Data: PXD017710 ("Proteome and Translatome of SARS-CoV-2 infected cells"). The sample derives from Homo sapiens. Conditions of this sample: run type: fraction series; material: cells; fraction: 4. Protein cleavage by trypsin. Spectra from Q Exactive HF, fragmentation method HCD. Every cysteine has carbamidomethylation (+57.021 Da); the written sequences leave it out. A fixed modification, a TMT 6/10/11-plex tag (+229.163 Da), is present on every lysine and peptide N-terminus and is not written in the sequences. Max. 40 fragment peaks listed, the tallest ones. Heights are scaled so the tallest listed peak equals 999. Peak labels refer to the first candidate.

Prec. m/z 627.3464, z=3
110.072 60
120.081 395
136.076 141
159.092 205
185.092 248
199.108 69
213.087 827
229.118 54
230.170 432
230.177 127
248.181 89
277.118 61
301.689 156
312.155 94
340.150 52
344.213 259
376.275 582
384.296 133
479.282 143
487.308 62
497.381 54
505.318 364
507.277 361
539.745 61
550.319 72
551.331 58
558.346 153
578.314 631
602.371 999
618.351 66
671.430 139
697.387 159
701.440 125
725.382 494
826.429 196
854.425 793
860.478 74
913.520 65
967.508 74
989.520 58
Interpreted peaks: [(120.081, "imm(F)"), (136.076, "imm(Y)"), (185.092, "int PD-28"), (213.087, "int PD"), (230.170, "tag ion"), (277.118, "int FE"), (301.689, "y3^2+"), (312.155, "int PDV"), (344.213, "b1"), (376.275, "y1"), (479.282, "a2"), (487.308, "y2-18"), (505.318, "y2"), (507.277, "b2"), (550.319, "a3"), (578.314, "b3"), (602.371, "y3"), (697.387, "a4"), (701.440, "y4"), (725.382, "b4"), (826.429, "a5"), (854.425, "b5"), (913.520, "y6"), (967.508, "b6")]
Peptide: NYAFEIPDVPEK
Posterior probability: 99%
Close rivals: n/a
Modifications: only the fixed ones | Chemical formula: C82[13C]8H136N16[15N]2O25 | Calculated mass: 1879.0133 Da | Share of listed intensity explained: 84% | Organism: Homo sapiens | Observed mass: 1879.017 Da